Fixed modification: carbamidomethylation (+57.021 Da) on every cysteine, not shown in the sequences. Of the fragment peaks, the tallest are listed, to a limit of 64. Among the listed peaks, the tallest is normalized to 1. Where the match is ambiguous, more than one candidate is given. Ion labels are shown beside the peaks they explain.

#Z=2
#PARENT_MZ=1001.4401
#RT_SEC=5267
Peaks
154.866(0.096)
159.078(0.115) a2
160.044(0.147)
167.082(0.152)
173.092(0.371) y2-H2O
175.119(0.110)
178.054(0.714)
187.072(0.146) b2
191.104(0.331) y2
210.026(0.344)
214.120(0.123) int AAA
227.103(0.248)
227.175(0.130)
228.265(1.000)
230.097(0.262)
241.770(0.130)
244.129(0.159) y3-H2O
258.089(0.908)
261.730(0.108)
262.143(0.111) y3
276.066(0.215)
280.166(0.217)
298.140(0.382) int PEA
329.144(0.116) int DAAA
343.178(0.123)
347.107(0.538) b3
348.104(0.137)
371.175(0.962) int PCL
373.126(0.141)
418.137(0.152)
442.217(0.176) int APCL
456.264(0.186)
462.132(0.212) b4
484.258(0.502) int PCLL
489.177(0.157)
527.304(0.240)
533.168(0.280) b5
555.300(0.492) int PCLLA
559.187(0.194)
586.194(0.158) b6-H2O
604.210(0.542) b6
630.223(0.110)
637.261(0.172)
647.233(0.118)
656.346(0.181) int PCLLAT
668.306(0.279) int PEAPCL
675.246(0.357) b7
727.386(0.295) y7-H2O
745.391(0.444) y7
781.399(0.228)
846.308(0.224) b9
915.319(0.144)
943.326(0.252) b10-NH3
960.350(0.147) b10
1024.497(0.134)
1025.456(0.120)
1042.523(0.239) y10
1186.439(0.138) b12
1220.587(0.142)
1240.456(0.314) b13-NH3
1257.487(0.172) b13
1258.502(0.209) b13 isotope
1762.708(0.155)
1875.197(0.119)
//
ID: DACDAAANGNPEAPCLLATA, probability 0.99
Modifications: only the fixed ones; Formula: C80H128N24O32S2; Precursor error: +4.4 ppm; Peptide ends: one end was not made by the enzyme

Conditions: The biological source of the sample is Temnothorax nylanderi. Proteins were cut into peptides with trypsin. The peptide ions were fragmented by HCD; the mass spectrometer was Q Exactive HF.